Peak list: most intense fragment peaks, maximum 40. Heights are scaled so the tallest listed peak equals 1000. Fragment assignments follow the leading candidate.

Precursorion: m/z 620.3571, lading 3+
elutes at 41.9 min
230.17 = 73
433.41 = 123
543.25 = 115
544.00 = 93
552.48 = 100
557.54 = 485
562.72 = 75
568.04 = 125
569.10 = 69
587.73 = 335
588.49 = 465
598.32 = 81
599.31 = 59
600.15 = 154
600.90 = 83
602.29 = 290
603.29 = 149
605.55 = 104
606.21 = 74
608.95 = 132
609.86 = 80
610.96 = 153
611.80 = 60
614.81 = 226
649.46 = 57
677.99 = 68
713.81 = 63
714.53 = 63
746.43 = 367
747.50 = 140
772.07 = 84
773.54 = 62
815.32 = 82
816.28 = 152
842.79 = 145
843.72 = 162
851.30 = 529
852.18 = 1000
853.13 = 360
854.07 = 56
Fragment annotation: y2 (433.41), y6^2+ (552.48), b6^2+ (557.54), b7^2+ (606.21), y8^2+ (677.99), b9^2+ (713.81), y5 (746.43), y5 isotope (747.50), y10^2+ (772.07)
Call: [+229.1629]-SSTHNK[+229.1629]PSEGK[+229.1629] (confidence 0.99)
Mods: a TMT 6/10/11-plex tag on the N-terminus, a TMT 6/10/11-plex tag on K6 and a TMT 6/10/11-plex tag on K11; Elemental formula: C71[13C]12H138N19[15N]3O25; Calculated monoisotopic mass: 1858.0517 Da; Species: Homo sapiens; Measured neutral mass: 1858.049 Da; Order not fixed by the main ion series: S2-T3, H4-N5, S8-E9, G10-K11

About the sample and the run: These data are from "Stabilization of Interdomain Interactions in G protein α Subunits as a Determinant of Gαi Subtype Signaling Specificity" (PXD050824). Sample origin: Homo sapiens. The digest was prepared with trypsin. Fragmentation by CID; spectra measured on Orbitrap Fusion. MS2 resolution: low (0.5 m/z tolerance).